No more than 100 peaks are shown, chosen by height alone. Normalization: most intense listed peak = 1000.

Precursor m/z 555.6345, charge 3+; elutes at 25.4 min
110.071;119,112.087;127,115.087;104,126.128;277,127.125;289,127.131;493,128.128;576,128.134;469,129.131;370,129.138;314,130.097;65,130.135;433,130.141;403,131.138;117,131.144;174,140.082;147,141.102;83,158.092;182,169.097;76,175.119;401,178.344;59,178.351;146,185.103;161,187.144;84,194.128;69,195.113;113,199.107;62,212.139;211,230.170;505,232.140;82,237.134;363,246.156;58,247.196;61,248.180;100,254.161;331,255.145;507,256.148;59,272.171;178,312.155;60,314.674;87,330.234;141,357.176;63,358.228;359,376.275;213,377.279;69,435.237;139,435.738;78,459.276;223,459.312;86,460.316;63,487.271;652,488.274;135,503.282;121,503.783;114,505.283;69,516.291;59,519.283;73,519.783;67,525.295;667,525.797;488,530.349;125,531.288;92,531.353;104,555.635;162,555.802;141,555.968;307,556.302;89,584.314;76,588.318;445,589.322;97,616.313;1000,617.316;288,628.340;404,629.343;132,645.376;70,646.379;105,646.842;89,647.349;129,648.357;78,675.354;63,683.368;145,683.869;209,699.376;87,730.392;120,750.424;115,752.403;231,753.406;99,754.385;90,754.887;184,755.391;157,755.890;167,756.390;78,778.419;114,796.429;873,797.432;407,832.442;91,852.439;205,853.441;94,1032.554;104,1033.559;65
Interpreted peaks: 175.119 is y1; 272.171 is y2; 531.288 is y5; 628.340 is y6; 314.674 is y6++; 699.376 is y7; 796.429 is y8; 525.295 is y10++; 358.228 is b1; 487.271 is b2; 616.313 is b3; 435.237 is b5++; 519.283 is b7++; 646.842 is b10++; 158.092 is y1-NH3; 254.161 is y2-H2O; 255.145 is y2-NH3; 778.419 is y8-H2O; 1032.554 is y10-NH3; 516.291 is y10-H2O++; 852.439 is b5-NH3; 330.234 is a1; 459.276 is a2; 588.318 is a3; 555.635 is prec+++; 141.102 is int PA-CO; 169.097 is int PA; 199.107 is int PT; 357.176 is int PTGT; 112.087 is immonium R-NH3; 230.170 is cleaved tag; 126.128 is tag reporter; 127.125 is tag reporter; 127.131 is tag reporter; 128.128 is tag reporter; 128.134 is tag reporter; 129.131 is tag reporter; 129.138 is tag reporter; 130.135 is tag reporter; 130.141 is tag reporter; 131.138 is tag reporter; 131.144 is tag reporter; 256.148 is y2-NH3 isotope; 435.738 is b5++ isotope; 488.274 is b2 isotope; 519.783 is b7++ isotope; 525.797 is y10++ isotope; 555.968 is prec+++ isotope; 556.302 is prec+++ 2nd isotope; 589.322 is a3 isotope; 617.316 is b3 isotope; 629.343 is y6 isotope; 647.349 is b10++ isotope; 797.432 is y8 isotope; 853.441 is b5-NH3 isotope; 1033.559 is y10-NH3 isotope
Sequence: [TMT6plex]-QEEPRPAPTGTPR 99%
Mods: a TMT 6/10/11-plex tag on the N-terminus | Formula: C68[13C]4H118N21[15N]O23 | Calculated mass: 1663.8845 Da | Precursor mass error: -1.7 ppm | Intensity explained: 74% | Bond coverage: 10 of 12 | Stretches of unproven order: P4-R5, T9-G10

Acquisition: Organisms in this study: Homo sapiens and Mus musculus. Cryo-pulverized tumors lysed in 8M urea, LysC/trypsin digested, TMT11 labelled, high-pH RP fractionated (96 to 25 fractions); Fe-NTA phosphopeptide enrichment; Easy-nLC 1200 with Orbitrap Fusion Lumos, HCD. Experimental condition: material: patient-derived xenograft tumor; clinical group: ER-positive breast cancer; fraction: 05. The sample was digested using trypsin. Fragmented using HCD.